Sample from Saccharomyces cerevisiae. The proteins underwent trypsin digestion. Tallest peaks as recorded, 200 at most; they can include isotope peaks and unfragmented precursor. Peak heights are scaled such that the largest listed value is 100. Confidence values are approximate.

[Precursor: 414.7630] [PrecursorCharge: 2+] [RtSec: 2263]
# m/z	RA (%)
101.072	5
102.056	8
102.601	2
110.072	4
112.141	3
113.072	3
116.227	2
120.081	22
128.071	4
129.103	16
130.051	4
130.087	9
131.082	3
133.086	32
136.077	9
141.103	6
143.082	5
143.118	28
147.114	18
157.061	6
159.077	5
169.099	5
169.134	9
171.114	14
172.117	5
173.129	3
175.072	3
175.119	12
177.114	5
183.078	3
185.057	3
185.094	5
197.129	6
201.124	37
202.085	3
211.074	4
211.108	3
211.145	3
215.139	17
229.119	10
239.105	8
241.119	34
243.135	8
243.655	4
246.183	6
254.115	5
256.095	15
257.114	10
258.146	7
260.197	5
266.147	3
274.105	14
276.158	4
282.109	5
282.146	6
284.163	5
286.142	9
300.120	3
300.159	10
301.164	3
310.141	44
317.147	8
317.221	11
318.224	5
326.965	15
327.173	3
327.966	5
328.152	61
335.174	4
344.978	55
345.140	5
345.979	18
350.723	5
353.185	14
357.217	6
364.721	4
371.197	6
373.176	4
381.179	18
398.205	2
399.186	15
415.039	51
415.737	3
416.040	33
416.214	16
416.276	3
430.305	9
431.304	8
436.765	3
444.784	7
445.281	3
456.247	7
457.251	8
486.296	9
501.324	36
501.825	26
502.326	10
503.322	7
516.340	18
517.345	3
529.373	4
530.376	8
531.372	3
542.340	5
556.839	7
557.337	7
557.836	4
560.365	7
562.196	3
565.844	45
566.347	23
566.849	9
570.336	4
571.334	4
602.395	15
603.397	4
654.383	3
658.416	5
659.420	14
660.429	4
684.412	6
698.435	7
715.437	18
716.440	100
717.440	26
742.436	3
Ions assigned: 102.056 [immonium E]; 129.103 [y1-H2O]; 130.087 [y1-NH3]; 143.118 [a2]; 147.114 [y1]; 171.114 [b2]; 260.197 [y2]; 282.146 [b3-H2O]; 300.159 [b3]; 301.164 [b3 iso1]; 317.221 [y3]; 318.224 [y3 iso1]; 430.305 [y4]; 529.373 [y5]; 658.416 [y6]; 715.437 [y7]
Rank 1: IGEVLGIK
Conf.: highly likely
Modifications: none
Matched intensity: 12%
Bond coverage: 7 of 7
Protein match: Protein translocation protein SEC63 (SEC63, P14906)
Position in protein: 403-410
Order not fixed by the main ion series: none